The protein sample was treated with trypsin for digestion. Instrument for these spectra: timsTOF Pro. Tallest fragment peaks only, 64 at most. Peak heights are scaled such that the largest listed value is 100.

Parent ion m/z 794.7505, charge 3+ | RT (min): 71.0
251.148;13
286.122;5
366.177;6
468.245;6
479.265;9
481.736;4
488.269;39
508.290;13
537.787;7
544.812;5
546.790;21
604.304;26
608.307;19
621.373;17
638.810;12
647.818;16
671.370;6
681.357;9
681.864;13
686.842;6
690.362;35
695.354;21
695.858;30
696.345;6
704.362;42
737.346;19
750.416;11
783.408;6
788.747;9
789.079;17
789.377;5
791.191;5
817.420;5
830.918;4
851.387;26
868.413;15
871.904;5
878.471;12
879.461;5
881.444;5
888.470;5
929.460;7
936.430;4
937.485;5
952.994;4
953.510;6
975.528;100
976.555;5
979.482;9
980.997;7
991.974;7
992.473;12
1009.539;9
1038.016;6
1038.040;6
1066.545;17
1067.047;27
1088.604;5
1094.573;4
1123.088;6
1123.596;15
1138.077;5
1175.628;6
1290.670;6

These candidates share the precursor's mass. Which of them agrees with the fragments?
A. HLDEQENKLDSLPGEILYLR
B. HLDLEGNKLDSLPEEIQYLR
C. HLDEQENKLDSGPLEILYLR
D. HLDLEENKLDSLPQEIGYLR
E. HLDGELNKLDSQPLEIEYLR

D, i.e. HLDLEENKLDSLPQEIGYLR.

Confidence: 99%
Peak assignments: 975.528: y8 | 704.362: b12²⁺ | 488.269: y8²⁺ | 695.858: b12-NH3²⁺ | 1067.047: y18²⁺ iso1 | 851.387: b7 | 604.304: b10²⁺ | 546.790: b9²⁺ | 695.354: b12-H2O²⁺ | 608.307: b5 | 737.346: b6 | 1066.545: y18²⁺ | 789.079: parent-NH3³⁺ | 621.373: y5 | 647.818: b11²⁺ | 1123.596: y19²⁺ iso1 | 508.290: y4 | 251.148: b2 | 638.810: b11-H2O²⁺ | 878.471: y7 | 750.416: y6 | 979.482: b8 | 788.747: parent-H2O³⁺ | 479.265: b4 | 929.460: b16-NH3²⁺ | 537.787: b9-H2O²⁺ | 366.177: b3 | 1290.670: y11 | 1175.628: y10 | 1123.088: y19²⁺ | 468.245: internal-LPQE | 879.461: y15-NH3²⁺ | 1088.604: y9 | 881.444: b15²⁺ | 544.812: y9²⁺ | 481.736: b8-NH3²⁺